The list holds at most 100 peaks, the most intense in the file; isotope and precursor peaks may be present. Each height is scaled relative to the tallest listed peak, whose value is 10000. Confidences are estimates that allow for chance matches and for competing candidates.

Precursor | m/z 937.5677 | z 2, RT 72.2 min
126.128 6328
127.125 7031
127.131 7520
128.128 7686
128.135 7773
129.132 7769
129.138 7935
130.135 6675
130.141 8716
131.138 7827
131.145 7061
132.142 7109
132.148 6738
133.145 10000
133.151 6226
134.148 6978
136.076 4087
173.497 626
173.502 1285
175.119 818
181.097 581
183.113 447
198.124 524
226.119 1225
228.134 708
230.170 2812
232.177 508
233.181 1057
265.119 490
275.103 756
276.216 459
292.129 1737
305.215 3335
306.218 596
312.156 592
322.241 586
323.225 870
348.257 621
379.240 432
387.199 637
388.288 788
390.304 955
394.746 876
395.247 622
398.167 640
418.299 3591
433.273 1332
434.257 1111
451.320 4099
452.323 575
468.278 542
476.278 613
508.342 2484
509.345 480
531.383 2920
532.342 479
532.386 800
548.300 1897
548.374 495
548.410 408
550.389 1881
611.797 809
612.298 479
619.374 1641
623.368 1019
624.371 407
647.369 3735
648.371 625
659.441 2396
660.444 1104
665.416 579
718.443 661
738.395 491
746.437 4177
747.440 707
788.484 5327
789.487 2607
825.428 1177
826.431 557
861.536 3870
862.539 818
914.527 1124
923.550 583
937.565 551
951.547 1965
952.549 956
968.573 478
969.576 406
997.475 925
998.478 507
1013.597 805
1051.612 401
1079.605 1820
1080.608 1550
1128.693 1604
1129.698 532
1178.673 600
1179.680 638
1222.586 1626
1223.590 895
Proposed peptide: (tmtpro)-ENVVPAVPVDVK(tmtpro)
Estimated confidence: firm
Chemical formula: C73[13C]14H146N16[15N]4O24
Mass error: +2.1 ppm
Explained intensity: 69%
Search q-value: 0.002
Source protein: Phosphatidylinositol-3,5-bisphosphate 3-phosphatase MTMR3 (Mtmr3, Q5PQT2)
Protein positions: 801-812
Neutral mass: 1873.121 Da
Matched peaks: reporter (126.128), reporter (127.125), reporter (127.131), reporter (128.128), reporter (128.135), reporter (129.132), reporter (129.138), reporter (130.135), reporter (130.141), reporter (131.138), reporter (131.145), reporter (132.142), reporter (132.148), reporter (133.145), reporter (133.151), reporter (134.148), intact tag (305.215), intact tag M+1 (306.218), internal PVD (312.156), b1 (434.257), y1 (451.320), y1 M+1 (452.323), b2 (548.300), y2 (550.389), a3 (619.374), b3 (647.369), b3 M+1 (648.371), y3 (665.416), a4 (718.443), b4 (746.437), b4 M+1 (747.440), y5 (861.536), y5 M+1 (862.539), b6 (914.527), prec^2 (937.565), b7 (1013.597), y8 (1128.693), y8 M+1 (1129.698)

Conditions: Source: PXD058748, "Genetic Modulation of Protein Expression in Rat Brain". The sample was obtained from Rattus norvegicus. Sample details: material: whole brain. Digest: trypsin. Instrument: Orbitrap Fusion (fragmentation by HCD).